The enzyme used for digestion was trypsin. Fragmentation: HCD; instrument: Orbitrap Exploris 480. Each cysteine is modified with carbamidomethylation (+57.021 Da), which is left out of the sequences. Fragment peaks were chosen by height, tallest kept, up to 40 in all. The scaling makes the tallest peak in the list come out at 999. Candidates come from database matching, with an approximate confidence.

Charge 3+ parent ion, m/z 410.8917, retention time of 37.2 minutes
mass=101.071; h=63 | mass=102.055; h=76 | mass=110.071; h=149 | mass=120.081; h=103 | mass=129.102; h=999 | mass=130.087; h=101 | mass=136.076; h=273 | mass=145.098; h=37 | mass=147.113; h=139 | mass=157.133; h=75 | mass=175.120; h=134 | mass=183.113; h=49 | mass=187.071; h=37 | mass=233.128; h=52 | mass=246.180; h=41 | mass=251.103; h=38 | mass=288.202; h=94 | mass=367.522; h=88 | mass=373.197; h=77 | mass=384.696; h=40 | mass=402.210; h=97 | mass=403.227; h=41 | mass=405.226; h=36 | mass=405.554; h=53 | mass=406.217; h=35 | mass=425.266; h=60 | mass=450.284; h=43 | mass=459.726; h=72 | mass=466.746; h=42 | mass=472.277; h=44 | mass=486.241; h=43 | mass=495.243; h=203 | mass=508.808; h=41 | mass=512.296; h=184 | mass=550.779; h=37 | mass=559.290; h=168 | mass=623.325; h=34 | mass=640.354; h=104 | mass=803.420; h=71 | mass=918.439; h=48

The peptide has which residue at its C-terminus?
Arginine (R).

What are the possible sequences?
LKADYQSHLR
Probability: 0.99

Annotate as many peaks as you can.
- 136.076: Y immonium
- 495.243: y8²⁺
- 512.296: y4
- 559.290: y9²⁺
- 110.071: H immonium
- 175.120: y1
- 640.354: y5
- 402.210: y6²⁺
- 288.202: y2
- 373.197: y9³⁺
- 459.726: y7²⁺
- 803.420: y6
- 101.071: Q immonium
- 425.266: y3
- 918.439: y7
- 486.241: y8-H2O²⁺
- 550.779: y9-NH3²⁺
- 187.071: AD internal
- 623.325: y5-NH3